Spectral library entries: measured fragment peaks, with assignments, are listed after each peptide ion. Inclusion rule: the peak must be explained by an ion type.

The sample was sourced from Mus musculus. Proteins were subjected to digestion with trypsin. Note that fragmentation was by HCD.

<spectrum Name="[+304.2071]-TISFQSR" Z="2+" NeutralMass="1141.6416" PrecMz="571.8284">
<peaks>
<ion mz="175.119" intensity="1.00" ann="y1"/>
<ion mz="606.378" intensity="0.91" ann="b3"/>
<ion mz="562.820" intensity="0.82" ann="precursor-H2O^2"/>
<ion mz="753.447" intensity="0.81" ann="b4"/>
<ion mz="881.505" intensity="0.78" ann="b5"/>
<ion mz="120.081" intensity="0.74" ann="imm. F"/>
<ion mz="737.393" intensity="0.56" ann="y6"/>
<ion mz="519.346" intensity="0.52" ann="b2"/>
<ion mz="245.124" intensity="0.46" ann="y2-NH3"/>
<ion mz="158.092" intensity="0.46" ann="y1-NH3"/>
<ion mz="406.262" intensity="0.42" ann="b1"/>
<ion mz="968.543" intensity="0.34" ann="b6"/>
<ion mz="588.368" intensity="0.33" ann="b3-H2O"/>
<ion mz="624.311" intensity="0.30" ann="y5"/>
<ion mz="735.437" intensity="0.21" ann="b4-H2O"/>
<ion mz="725.450" intensity="0.21" ann="a4"/>
<ion mz="373.183" intensity="0.21" ann="y3-NH3"/>
<ion mz="537.278" intensity="0.15" ann="y4"/>
<ion mz="262.151" intensity="0.15" ann="y2"/>
<ion mz="305.214" intensity="0.12" ann="intact tag"/>
<ion mz="853.510" intensity="0.11" ann="a5"/>
<ion mz="390.210" intensity="0.10" ann="y3"/>
<ion mz="607.283" intensity="0.09" ann="y5-NH3"/>
<ion mz="520.251" intensity="0.09" ann="y4-NH3"/>
<ion mz="363.166" intensity="0.08" ann="SFQ internal"/>
<ion mz="950.521" intensity="0.07" ann="b6-H2O"/>
</peaks>
</spectrum>
How sure: secure, 99%

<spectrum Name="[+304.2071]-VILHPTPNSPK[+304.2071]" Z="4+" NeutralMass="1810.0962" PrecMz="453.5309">
<peaks>
<ion mz="451.320" intensity="1.00" ann="y1"/>
<ion mz="274.690" intensity="0.86" ann="y2^2"/>
<ion mz="630.451" intensity="0.70" ann="b3"/>
<ion mz="548.373" intensity="0.69" ann="y2"/>
<ion mz="483.309" intensity="0.54" ann="b6^2"/>
<ion mz="767.510" intensity="0.41" ann="b4"/>
<ion mz="384.259" intensity="0.33" ann="b4^2"/>
<ion mz="588.857" intensity="0.33" ann="b8^2"/>
<ion mz="474.304" intensity="0.32" ann="b6-H2O^2"/>
<ion mz="517.367" intensity="0.28" ann="b2"/>
<ion mz="404.283" intensity="0.20" ann="b1"/>
<ion mz="212.103" intensity="0.18" ann="PN internal"/>
<ion mz="305.214" intensity="0.15" ann="intact tag"/>
<ion mz="739.515" intensity="0.13" ann="a4"/>
<ion mz="623.368" intensity="0.12" ann="b9-H2O^2"/>
<ion mz="199.108" intensity="0.08" ann="PT internal"/>
<ion mz="299.135" intensity="0.08" ann="PNS internal"/>
<ion mz="171.113" intensity="0.07" ann="PT-CO internal"/>
<ion mz="410.204" intensity="0.07" ann="PTPN internal"/>
<ion mz="281.124" intensity="0.07" ann="PNS-H2O internal"/>
<ion mz="632.372" intensity="0.07" ann="b9^2"/>
<ion mz="618.374" intensity="0.05" ann="y3-NH3"/>
<ion mz="235.119" intensity="0.05" ann="HP internal"/>
<ion mz="579.852" intensity="0.04" ann="b8-H2O^2"/>
<ion mz="184.108" intensity="0.04" ann="PN-CO internal"/>
<ion mz="181.097" intensity="0.03" ann="PT-H2O internal"/>
<ion mz="965.609" intensity="0.03" ann="b6"/>
<ion mz="318.206" intensity="0.03" ann="y3^2"/>
<ion mz="376.288" intensity="0.03" ann="a1"/>
<ion mz="309.201" intensity="0.03" ann="y3-H2O^2"/>
<ion mz="635.405" intensity="0.03" ann="y3"/>
<ion mz="432.786" intensity="0.03" ann="b5^2"/>
</peaks>
</spectrum>
How sure: secure, 99%

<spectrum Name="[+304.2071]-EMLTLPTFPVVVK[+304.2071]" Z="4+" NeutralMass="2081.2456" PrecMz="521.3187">
<peaks>
<ion mz="451.320" intensity="1.00" ann="y1"/>
<ion mz="550.389" intensity="0.78" ann="y2"/>
<ion mz="761.418" intensity="0.71" ann="b4-H2O"/>
<ion mz="779.429" intensity="0.57" ann="b4"/>
<ion mz="565.298" intensity="0.42" ann="b2"/>
<ion mz="845.577" intensity="0.41" ann="y5"/>
<ion mz="649.456" intensity="0.39" ann="y3"/>
<ion mz="678.381" intensity="0.36" ann="b3"/>
<ion mz="892.513" intensity="0.35" ann="b5"/>
<ion mz="181.097" intensity="0.30" ann="PT-H2O internal"/>
<ion mz="328.165" intensity="0.27" ann="PTF-H2O internal"/>
<ion mz="120.081" intensity="0.26" ann="imm. F"/>
<ion mz="434.257" intensity="0.20" ann="b1"/>
<ion mz="197.128" intensity="0.19" ann="PV internal"/>
<ion mz="169.133" intensity="0.18" ann="PV-CO internal"/>
<ion mz="874.503" intensity="0.18" ann="b5-H2O"/>
<ion mz="542.297" intensity="0.17" ann="PTFPV internal"/>
<ion mz="595.876" intensity="0.12" ann="y8^2"/>
<ion mz="346.176" intensity="0.11" ann="PTF internal"/>
<ion mz="199.107" intensity="0.11" ann="PT internal"/>
<ion mz="641.365" intensity="0.11" ann="PTFPVV internal"/>
<ion mz="296.197" intensity="0.10" ann="PVV internal"/>
<ion mz="1072.601" intensity="0.09" ann="b7-H2O"/>
<ion mz="275.698" intensity="0.07" ann="y2^2"/>
<ion mz="423.293" intensity="0.07" ann="y5^2"/>
<ion mz="496.827" intensity="0.06" ann="y6^2"/>
<ion mz="748.525" intensity="0.06" ann="y4"/>
<ion mz="1090.610" intensity="0.06" ann="b7"/>
<ion mz="1237.688" intensity="0.06" ann="b8"/>
<ion mz="537.304" intensity="0.05" ann="a2"/>
<ion mz="344.196" intensity="0.05" ann="FPV internal"/>
<ion mz="443.228" intensity="0.05" ann="PTFP internal"/>
<ion mz="171.113" intensity="0.05" ann="PT-CO internal"/>
<ion mz="187.144" intensity="0.05" ann="LT-CO internal"/>
<ion mz="443.265" intensity="0.04" ann="FPVV internal"/>
<ion mz="305.214" intensity="0.04" ann="intact tag"/>
<ion mz="245.128" intensity="0.03" ann="FP internal"/>
<ion mz="1219.670" intensity="0.03" ann="b8-H2O"/>
<ion mz="650.385" intensity="0.03" ann="a3"/>
<ion mz="751.433" intensity="0.03" ann="a4"/>
<ion mz="215.139" intensity="0.03" ann="LT internal"/>
</peaks>
</spectrum>
How sure: secure, 99%

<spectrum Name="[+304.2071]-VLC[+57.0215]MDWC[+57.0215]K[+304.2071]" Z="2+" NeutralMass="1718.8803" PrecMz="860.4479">
<peaks>
<ion mz="923.465" intensity="1.00" ann="b5"/>
<ion mz="797.430" intensity="0.87" ann="y3"/>
<ion mz="404.283" intensity="0.80" ann="b1"/>
<ion mz="1316.614" intensity="0.68" ann="y7"/>
<ion mz="611.351" intensity="0.40" ann="y2"/>
<ion mz="1203.527" intensity="0.40" ann="y6"/>
<ion mz="451.320" intensity="0.38" ann="y1"/>
<ion mz="517.368" intensity="0.34" ann="b2"/>
<ion mz="305.214" intensity="0.32" ann="intact tag"/>
<ion mz="912.458" intensity="0.31" ann="y4"/>
<ion mz="376.288" intensity="0.29" ann="a1"/>
<ion mz="677.398" intensity="0.27" ann="b3"/>
<ion mz="1043.497" intensity="0.25" ann="y5"/>
<ion mz="1109.544" intensity="0.21" ann="b6"/>
<ion mz="1269.577" intensity="0.20" ann="b7"/>
<ion mz="808.438" intensity="0.16" ann="b4"/>
<ion mz="1081.549" intensity="0.13" ann="a6"/>
<ion mz="851.440" intensity="0.09" ann="precursor-H2O^2"/>
<ion mz="1241.582" intensity="0.07" ann="a7"/>
<ion mz="159.092" intensity="0.06" ann="imm. W"/>
<ion mz="649.402" intensity="0.05" ann="a3"/>
<ion mz="407.105" intensity="0.04" ann="C[+57.0215]MD internal"/>
<ion mz="780.448" intensity="0.04" ann="a4"/>
</peaks>
</spectrum>
How sure: secure, 99%